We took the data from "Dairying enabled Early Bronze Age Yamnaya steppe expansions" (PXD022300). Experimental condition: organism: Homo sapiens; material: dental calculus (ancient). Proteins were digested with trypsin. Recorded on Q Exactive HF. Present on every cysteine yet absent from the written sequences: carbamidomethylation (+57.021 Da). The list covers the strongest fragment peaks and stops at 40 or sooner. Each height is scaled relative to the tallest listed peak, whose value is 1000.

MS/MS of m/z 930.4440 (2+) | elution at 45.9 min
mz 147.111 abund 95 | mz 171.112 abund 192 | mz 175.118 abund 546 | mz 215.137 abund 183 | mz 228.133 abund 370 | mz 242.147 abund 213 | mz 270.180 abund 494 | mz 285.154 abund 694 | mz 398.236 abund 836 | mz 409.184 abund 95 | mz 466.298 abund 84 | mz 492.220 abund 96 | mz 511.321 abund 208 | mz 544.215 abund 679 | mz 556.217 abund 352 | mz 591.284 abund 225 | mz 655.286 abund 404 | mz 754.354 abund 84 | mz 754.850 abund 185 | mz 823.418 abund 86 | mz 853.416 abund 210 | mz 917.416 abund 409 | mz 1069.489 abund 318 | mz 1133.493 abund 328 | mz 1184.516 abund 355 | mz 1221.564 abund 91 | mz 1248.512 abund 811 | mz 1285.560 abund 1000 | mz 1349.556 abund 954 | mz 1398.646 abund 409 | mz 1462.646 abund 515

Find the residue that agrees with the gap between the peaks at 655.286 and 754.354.
A gap of 99.068 fits valine (V), residue mass 99.068.

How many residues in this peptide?
Number of residues: 16.

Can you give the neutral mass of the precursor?
A neutral mass of 1858.873 Da follows from (m/z − 1.00728) × 2.

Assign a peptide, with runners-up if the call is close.
IGVQLTDSEYVVM[Oxidation]SM[Oxidation]R
Conf.: 99%

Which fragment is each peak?
175.118 [y1+]; 409.184 [y3+]; 556.217 [y4+]; 655.286 [y5+]; 754.354 [y6+]; 917.416 [y7+]; 1133.493 [y9+]; 1248.512 [y10+]; 1349.556 [y11+]; 1462.646 [y12+]; 171.112 [b2+]; 270.180 [b3+]; 398.236 [b4+]; 511.321 [b5+]; 492.220 [y4-CH4SO+]; 591.284 [y5-CH4SO+]; 853.416 [y7-CH4SO+]; 1069.489 [y9-CH4SO+]; 1184.516 [y10-CH4SO+]; 1285.560 [y11-CH4SO+]; 1398.646 [y12-CH4SO+]; 215.137 [internal-LT]; 228.133 [internal-VQ]; 242.147 [internal-QL]; 285.154 [internal-GVQ]

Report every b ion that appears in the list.
b2, b3, b4 and b5.